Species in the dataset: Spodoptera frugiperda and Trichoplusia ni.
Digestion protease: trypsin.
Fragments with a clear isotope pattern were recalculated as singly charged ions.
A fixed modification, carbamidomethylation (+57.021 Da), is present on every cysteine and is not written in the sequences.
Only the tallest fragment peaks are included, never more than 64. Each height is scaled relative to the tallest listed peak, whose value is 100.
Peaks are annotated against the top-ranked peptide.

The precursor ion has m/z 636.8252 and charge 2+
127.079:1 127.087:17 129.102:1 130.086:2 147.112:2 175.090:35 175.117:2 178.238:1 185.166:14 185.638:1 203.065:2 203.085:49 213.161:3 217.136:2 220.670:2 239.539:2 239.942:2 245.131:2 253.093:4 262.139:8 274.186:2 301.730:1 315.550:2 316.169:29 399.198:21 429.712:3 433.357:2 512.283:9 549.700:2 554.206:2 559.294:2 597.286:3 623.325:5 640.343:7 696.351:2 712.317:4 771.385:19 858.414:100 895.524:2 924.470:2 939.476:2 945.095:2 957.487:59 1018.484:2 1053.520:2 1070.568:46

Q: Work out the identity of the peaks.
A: {"858.414": "y7", "957.487": "y8", "203.085": "b2", "1070.568": "y9", "175.090": "a2", "316.169": "b3", "399.198": "y3", "771.385": "y6", "185.166": "int. LV-CO", "512.283": "y4", "262.139": "y2", "640.343": "y5", "253.093": "int. HD", "213.161": "int. LV", "429.712": "y7++", "245.131": "int. ML", "217.136": "int. ML-CO", "147.112": "y1", "939.476": "y8-H2O", "130.086": "y1-NH3", "129.102": "y1-H2O"}

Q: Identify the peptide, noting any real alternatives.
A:
1. AMLVSMQLHDK (99%)

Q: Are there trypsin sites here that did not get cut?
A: No site was missed.

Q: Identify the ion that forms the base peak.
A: The ion observed at m/z 858.414 is y7. It represents the last 7 residues (SMQLHDK), charge 1+.

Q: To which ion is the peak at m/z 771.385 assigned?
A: mz=771.385; ion=y6; description=the last 6 residues (MQLHDK), charge 1+

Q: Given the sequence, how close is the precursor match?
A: The calculated m/z comes out at 636.8256, for an error of -0.6 ppm.